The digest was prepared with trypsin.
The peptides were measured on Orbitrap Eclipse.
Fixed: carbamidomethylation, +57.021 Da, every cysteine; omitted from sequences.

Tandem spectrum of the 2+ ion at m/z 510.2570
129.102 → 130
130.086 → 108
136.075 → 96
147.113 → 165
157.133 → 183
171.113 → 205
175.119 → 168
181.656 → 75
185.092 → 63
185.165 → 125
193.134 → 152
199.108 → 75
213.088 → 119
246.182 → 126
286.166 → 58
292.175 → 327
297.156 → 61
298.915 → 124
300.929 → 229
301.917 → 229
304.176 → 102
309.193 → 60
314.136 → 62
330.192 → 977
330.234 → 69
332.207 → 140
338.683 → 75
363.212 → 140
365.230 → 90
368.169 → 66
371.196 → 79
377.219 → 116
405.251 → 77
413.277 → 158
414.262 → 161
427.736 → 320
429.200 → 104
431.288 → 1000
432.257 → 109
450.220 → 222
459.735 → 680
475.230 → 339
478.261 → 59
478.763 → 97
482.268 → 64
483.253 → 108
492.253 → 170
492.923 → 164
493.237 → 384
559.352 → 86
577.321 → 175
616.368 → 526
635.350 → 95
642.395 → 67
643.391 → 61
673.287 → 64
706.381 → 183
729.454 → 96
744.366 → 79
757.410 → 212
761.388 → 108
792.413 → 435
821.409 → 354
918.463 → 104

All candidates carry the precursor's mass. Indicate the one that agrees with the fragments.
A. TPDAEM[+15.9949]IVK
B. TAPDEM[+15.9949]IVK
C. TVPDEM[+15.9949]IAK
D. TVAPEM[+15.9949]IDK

Answer: A
Matches among the b and y ions: 9 for A, 5 for B, 4 for C and 3 for D.

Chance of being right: 0.99
Explained peaks: 147.113 (y1), 246.182 (y2), 635.350 (y5), 706.381 (y6), 821.409 (y7), 918.463 (y8), 459.735 (y8²⁺), 199.108 (b2), 314.136 (b3), 129.102 (y1-H2O), 130.086 (y1-NH3), 757.410 (y7-CH4SO), 427.736 (y8-CH4SO²⁺), 171.113 (a2), 478.261 (prec-CH4SO²⁺)